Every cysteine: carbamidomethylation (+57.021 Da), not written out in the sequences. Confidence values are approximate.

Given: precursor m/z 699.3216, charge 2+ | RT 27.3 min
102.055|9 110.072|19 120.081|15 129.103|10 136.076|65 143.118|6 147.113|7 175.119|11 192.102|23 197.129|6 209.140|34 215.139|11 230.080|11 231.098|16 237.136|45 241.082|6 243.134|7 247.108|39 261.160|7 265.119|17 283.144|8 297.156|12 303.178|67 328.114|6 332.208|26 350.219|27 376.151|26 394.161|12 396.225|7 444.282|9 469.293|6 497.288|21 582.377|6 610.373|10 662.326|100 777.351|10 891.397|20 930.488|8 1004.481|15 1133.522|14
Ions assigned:
175.12,y1 +R
303.18,y2 +Q
662.33,y5 +PFD
777.35,y6 +D
891.40,y7 +N
1004.48,y8 +L
1133.52,y9 +E
265.12,b2 +YT
394.16,b3 +E
247.11,b2-H2O
376.15,b3-H2O
215.14,internal EL-CO
230.08,internal ND
231.10,internal TE
243.13,internal EL
102.06,immonium E
120.08,immonium F
136.08,immonium Y
Putative peptide: YTELNDPFDQR (prob. 0.99)
Chemical formula: C61H88N16O22
Calculated mass: 1396.6259 Da
Precursor error: +2.0 ppm
Source protein: Lysine--tRNA ligase, cytoplasmic (KRS1, P15180)
Residues: 502-512
Peptide ends: one end was not made by the enzyme
Order taken from the database: Y1-T2, P7-D9

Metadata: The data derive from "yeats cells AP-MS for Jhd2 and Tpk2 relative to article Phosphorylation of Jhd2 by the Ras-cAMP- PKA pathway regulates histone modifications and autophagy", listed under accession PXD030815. The sample is from Saccharomyces cerevisiae. The sample: material: affinity-purified protein complexes from cell lysate; medium: YPD rich medium; time: grown to OD600 1.0; extract: anti-FLAG or IgG bead affinity purification, on-bead trypsin digest. Digestion of the proteins employed trypsin. The fragmentation method was HCD, and the measurements were made on Q Exactive HF.